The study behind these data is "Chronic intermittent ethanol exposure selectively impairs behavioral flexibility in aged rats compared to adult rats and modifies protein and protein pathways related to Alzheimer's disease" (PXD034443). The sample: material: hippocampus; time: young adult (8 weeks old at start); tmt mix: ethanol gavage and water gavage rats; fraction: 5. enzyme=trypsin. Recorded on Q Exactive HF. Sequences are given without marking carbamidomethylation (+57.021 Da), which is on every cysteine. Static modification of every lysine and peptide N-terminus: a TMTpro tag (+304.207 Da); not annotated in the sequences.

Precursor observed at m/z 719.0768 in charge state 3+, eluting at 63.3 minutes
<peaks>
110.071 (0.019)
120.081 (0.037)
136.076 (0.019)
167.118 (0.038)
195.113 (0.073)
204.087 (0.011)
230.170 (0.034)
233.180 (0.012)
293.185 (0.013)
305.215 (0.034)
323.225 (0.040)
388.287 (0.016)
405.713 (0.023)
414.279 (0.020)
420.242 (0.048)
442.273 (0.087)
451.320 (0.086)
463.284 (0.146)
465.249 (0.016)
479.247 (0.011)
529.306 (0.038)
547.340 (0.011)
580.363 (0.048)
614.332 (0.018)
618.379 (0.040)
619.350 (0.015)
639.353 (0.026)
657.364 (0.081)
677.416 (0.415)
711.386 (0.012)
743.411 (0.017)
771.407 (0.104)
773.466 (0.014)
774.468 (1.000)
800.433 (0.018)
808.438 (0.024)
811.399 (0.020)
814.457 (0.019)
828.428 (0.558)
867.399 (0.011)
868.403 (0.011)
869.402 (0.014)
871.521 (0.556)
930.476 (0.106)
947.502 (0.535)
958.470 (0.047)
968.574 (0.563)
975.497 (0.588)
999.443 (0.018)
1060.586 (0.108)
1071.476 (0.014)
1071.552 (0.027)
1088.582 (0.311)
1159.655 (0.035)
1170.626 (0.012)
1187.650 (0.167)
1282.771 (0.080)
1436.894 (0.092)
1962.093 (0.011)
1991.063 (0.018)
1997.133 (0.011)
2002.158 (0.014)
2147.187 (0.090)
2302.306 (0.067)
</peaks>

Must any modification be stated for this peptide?
No, none to report.

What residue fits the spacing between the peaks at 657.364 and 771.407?
A difference of 114.043 is observed; it matches asparagine (N), residue mass 114.043.

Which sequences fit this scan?
HSQNGFIVPPPPEK
Conf.: 99%

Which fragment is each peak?
y1: 451.32
y2: 580.36
y3: 677.42
y4: 774.47
y5: 871.52
y6: 968.57
b1: 442.27
b2: 529.31
b3: 657.36
b4: 771.41
b5: 828.43
b6: 975.50
b7: 1088.58
b8: 1187.65
b3-H2O: 639.35
b5-NH3: 811.40
b5-H2O(2+): 405.71
b6-NH3: 958.47
b6-H2O(2+): 479.25
b7-NH3: 1071.55
b8-NH3: 1170.63
a1: 414.28
a4: 743.41
a5: 800.43
a6: 947.50
a7: 1060.59
a8: 1159.66
int(PP-CO): 167.12
int(PP): 195.11
immonium H: 110.07
immonium F: 120.08
intact tag: 305.22

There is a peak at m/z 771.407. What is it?
Peak at m/z 771.407, assigned b4: the first 4 residues (HSQN), charge 1+.

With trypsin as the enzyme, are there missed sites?
Zero missed sites.

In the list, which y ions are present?
y1, y2, y3, y4, y5 and y6.